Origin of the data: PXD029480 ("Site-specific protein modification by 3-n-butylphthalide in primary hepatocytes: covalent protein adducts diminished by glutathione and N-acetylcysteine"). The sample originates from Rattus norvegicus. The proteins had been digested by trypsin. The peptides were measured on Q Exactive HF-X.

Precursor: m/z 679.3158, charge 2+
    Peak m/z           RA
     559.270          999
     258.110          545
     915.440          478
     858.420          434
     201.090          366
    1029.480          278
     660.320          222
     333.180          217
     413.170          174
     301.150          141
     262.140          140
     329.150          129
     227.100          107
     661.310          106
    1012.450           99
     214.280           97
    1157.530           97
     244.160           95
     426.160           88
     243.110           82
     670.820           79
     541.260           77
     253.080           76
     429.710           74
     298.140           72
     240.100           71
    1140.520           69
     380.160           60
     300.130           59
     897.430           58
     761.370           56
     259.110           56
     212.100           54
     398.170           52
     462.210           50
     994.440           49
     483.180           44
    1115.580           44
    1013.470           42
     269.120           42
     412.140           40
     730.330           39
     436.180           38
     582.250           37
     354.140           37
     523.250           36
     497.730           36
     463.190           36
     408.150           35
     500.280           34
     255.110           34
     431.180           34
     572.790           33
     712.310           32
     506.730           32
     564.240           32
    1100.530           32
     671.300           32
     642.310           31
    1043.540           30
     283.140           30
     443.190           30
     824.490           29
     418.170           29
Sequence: AEGANGPTTPEADK
Estimated confidence: 99%
Lower-ranked matches: none in contention
Modifications: none
Elemental formula: C55H88N16O24
Precursor error: +1.0 ppm
Matched intensity: 75%
Cleavages seen: 10 of 13
Organism: Rattus norvegicus
Termini: one end was not made by the enzyme
Marked peaks: 262.14 y2 | 333.18 y3 | 559.27 y5 | 660.32 y6 | 761.37 y7 | 858.42 y8 | 429.71 y8++ | 915.44 y9 | 1029.48 y10 | 1100.53 y11 | 1157.53 y12 | 201.09 b2 | 258.11 b3 | 329.15 b4 | 443.19 b5 | 541.26 y5-H2O | 642.31 y6-H2O | 897.43 y9-H2O | 1012.45 y10-NH3 | 506.73 y10-NH3++ | 1140.52 y12-NH3 | 240.10 b3-H2O | 426.16 b5-NH3 | 483.18 b6-NH3 | 301.15 a4 | 243.11 int(GAN) | 298.14 int(PEA) | 300.13 int(GANG) | 413.17 int(PEAD)